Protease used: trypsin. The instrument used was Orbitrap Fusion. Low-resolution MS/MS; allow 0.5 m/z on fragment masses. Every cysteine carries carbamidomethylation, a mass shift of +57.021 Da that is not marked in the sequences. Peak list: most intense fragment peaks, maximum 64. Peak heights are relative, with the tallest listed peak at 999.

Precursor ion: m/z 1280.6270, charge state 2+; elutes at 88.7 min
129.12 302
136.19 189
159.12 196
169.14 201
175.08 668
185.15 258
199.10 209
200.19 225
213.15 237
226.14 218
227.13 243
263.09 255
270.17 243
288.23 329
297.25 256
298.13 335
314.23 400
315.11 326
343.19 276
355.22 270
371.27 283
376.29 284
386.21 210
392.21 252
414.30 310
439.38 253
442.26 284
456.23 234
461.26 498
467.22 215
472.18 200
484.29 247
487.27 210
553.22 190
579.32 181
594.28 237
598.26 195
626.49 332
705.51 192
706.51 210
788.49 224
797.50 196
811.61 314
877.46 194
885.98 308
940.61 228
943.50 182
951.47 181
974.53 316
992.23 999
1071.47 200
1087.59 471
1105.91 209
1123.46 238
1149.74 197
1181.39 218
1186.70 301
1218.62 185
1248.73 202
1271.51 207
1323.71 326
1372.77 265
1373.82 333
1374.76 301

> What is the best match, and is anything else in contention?
FDESVPDYVGQHVFEANPQIIR (0.99)

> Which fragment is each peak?
* 175.08 = y1 +R
* 288.23 = y2 +I
* 626.49 = y5 +PQI
* 811.61 = y7 +AN
* 940.61 = y8 +E
* 1087.59 = y9 +F
* 1186.70 = y10 +V
* 1323.71 = y11 +H
* 885.98 = y15²⁺
* 943.50 = y16²⁺ +D
* 992.23 = y17²⁺ +P
* 1149.74 = y20²⁺ +ESV
* 263.09 = b2 +FD
* 392.21 = b3 +E
* 270.17 = y2-H2O
* 461.26 = b4-H2O
* 1271.51 = precursor-H2O²⁺
* 136.19 = immonium Y

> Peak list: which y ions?
y1, y2, y5, y7, y8, y9, y10, y11, y15, y16, y17 and y20.

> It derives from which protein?
Isoleucine--tRNA ligase (ileS, A0QX46), residues 357 to 378.

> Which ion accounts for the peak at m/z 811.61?
At m/z 811.61 the ion is y7, which denotes the last 7 residues (ANPQIIR), charge 1+.

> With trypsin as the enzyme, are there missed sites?
There are none.